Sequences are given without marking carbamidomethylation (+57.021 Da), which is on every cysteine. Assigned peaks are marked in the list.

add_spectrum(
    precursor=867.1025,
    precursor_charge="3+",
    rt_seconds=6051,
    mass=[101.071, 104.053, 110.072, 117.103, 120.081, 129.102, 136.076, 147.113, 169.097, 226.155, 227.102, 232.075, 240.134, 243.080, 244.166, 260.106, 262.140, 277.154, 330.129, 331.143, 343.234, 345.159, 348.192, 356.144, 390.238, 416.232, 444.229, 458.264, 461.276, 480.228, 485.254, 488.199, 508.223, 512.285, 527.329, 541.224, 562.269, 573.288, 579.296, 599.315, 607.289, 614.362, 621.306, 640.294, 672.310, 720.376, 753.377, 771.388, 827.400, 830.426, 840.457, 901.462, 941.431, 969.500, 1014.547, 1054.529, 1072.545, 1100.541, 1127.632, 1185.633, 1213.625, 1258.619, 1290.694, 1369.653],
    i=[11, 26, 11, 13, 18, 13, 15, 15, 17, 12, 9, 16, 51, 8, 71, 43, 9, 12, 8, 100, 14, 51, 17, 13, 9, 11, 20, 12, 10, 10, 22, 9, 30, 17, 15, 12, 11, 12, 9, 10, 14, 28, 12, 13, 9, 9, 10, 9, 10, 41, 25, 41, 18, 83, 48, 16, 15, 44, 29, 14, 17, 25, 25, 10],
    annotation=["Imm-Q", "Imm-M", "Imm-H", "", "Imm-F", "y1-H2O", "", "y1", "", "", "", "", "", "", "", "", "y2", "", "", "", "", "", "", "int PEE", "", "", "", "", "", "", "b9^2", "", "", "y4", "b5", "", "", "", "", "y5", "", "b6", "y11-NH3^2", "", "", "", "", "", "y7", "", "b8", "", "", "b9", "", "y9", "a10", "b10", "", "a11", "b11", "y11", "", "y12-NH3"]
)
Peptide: SLRAVSPEEMLQGFLNNNSHLDK
Match confidence: 99%
Molecular formula: C111H179N33O37S | Monoisotopic mass: 2598.2860 Da | Precursor error: -0.1 ppm | Explained intensity: 35% | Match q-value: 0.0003 | From protein: Serine hydrolase-like protein (Serhl, Q9EPB5) | Species: Mus musculus | Residues the ladder does not order: S1-V5, P7-E8, G13-F14, L15-N16, H20-L21
Further peaks fit a co-eluting peptide: VCALYILAGTVDDVPK (2+), giving y2 244.166, b2 260.106, b3 331.143, y3 343.234, b4 444.229, y4 458.264, y5 573.288, b5 607.289, b6 720.376, y8 830.426, y9 901.462, y10 1014.547, y11 1127.632, y12 1290.694

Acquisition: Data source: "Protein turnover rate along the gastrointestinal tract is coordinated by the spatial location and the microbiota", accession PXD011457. The sample derives from Mus musculus. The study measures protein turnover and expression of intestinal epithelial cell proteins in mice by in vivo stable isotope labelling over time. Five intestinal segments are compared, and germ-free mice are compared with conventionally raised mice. Experimental condition: fraction: SAX fraction pH 3. The peptides come from proteins digested with trypsin. Precursor fragmentation: HCD.